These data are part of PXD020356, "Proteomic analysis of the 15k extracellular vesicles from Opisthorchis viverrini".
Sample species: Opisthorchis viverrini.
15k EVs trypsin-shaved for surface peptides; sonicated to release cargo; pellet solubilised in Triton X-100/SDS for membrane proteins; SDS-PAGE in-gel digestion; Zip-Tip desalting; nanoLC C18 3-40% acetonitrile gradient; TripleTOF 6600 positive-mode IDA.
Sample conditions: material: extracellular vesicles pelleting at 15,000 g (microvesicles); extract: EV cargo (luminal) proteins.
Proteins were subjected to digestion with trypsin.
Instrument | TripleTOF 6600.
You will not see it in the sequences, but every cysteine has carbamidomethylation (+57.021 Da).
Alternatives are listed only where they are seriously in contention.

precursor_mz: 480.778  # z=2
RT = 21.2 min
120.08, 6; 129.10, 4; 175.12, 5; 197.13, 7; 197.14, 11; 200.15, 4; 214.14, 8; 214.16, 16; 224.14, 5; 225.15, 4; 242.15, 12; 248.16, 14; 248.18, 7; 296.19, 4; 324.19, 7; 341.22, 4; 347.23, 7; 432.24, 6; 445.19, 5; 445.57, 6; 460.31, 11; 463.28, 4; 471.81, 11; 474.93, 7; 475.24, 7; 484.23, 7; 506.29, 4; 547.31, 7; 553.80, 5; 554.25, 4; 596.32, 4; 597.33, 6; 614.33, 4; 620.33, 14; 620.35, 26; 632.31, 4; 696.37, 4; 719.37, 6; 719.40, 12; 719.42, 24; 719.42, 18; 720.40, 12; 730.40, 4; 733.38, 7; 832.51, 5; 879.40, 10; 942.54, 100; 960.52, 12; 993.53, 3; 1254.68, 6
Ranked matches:
1) QIVCLVTK: confident
Modified residues: only the fixed ones
Calculated monoisotopic mass: 959.5474 Da
Bonds covered: 6 of 7
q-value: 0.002
Measured neutral mass: 959.541 Da
Stretches of unproven order: T7-K8
Marked peaks:
214.16 → a2
224.14 → b2-H2O
242.15 → b2
248.16 → y2
324.19 → b3-NH3
341.22 → b3
347.23 → y3
460.31 → y4
484.23 → b4-NH3
596.32 → b5-H2O
614.33 → b5
620.35 → y5
696.37 → b6-NH3
719.40 → y6
832.51 → y7